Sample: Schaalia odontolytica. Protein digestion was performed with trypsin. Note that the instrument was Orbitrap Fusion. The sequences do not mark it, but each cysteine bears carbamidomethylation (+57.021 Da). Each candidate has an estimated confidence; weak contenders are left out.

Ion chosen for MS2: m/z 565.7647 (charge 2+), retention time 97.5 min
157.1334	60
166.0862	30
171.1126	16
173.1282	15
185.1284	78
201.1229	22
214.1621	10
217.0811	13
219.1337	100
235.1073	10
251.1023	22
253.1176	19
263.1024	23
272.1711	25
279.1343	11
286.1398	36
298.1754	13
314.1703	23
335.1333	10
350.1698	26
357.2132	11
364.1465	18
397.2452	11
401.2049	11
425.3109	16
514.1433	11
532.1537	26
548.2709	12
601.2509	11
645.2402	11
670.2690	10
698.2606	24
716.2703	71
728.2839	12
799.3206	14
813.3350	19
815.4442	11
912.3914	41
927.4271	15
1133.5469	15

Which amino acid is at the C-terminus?
Residue: valine (V).

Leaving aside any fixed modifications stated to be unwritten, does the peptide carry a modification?
No, none.

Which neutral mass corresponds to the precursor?
The expression (m/z − 1.00728) × 2 evaluates to 1129.515 Da.

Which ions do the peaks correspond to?
y(2) at 219.1337 | b(2) at 185.1284 | b(6) at 601.2509 | b(7) at 716.2703 | b(8) at 813.3350 | b(9) at 912.3914 | y(2)-H2O at 201.1229 | y(4)-H2O at 397.2452 | b(7)-H2O at 698.2606 | a(2) at 157.1334 | int. LG at 171.1126 | int. PVT at 298.1754

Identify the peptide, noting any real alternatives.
{"ALGEDDDPVTV": 0.99}

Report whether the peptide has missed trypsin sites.
None were missed.

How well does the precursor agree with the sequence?
The calculated m/z comes out at 565.7642, for an error of +0.8 ppm.

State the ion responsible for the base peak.
m/z 219.1337 represents y(2), namely the last 2 residues (TV), charge 1+.

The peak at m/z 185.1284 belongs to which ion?
Peak m/z 185.1284 -> b(2): the first 2 residues (AL), charge 1+.